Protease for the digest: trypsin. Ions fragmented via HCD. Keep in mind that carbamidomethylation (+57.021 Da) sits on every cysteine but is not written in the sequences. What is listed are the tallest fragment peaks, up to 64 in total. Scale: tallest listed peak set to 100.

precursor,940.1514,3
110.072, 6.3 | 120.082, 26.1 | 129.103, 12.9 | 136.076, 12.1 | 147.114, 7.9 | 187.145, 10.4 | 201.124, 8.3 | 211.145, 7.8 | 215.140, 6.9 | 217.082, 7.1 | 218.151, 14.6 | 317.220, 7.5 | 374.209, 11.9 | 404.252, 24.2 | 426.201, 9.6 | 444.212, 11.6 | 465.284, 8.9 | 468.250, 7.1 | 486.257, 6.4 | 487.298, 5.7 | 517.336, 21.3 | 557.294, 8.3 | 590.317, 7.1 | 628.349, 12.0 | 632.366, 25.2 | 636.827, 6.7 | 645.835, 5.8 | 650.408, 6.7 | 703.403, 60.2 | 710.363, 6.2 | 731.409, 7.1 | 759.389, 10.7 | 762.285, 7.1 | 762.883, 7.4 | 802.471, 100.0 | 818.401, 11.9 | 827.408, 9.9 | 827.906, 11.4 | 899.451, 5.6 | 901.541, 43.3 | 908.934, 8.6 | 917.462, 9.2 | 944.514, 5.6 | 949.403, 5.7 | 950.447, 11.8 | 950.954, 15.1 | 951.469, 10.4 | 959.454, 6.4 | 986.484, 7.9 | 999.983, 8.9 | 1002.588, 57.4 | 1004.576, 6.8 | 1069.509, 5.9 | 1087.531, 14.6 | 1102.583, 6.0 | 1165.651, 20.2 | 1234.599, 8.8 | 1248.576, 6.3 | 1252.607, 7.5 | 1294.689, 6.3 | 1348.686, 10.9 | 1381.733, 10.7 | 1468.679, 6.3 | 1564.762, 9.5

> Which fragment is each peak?
- H immonium, 110.072
- F immonium, 120.082
- y_1-H2O, 129.103
- Y immonium, 136.076
- y_1, 147.114
- internal-TI-CO, 187.145
- y_2-NH3, 201.124
- internal-TI, 215.140
- internal-SE, 217.082
- y_2, 218.151
- y_3, 317.220
- y_4, 404.252
- internal-TILH, 465.284
- y_5, 517.336
- y_6, 632.366
- b_12-H2O 2+, 636.827
- b_12 2+, 645.835
- b_6, 650.408
- y_7, 703.403
- b_13-H2O 2+, 710.363
- b_14 2+, 762.883
- y_8, 802.471
- b_15-H2O 2+, 818.401
- b_15 2+, 827.408
- b_15 2+ iso1, 827.906
- y_9, 901.541
- b_16 2+, 908.934
- b_8, 944.514
- b_17-H2O 2+, 950.447
- b_17-NH3 2+, 950.954
- b_17 2+, 959.454
- b_18-H2O 2+, 999.983
- y_10, 1002.588
- b_10, 1102.583
- y_11, 1165.651
- y_12, 1294.689
- y_13, 1381.733

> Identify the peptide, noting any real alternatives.
  GKTILHYMGTSTFSEYTVVADISVAK (secure, 99%)

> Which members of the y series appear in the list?
y1, y2, y3, y4, y5, y6, y7, y8, y9, y10, y11, y12 and y13.

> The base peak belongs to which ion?
Identity of m/z 802.471: y_8 - the last 8 residues (VADISVAK), charge 1+.

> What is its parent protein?
Alcohol dehydrogenase class-3 (ADH5, P11766), residues 134 to 159.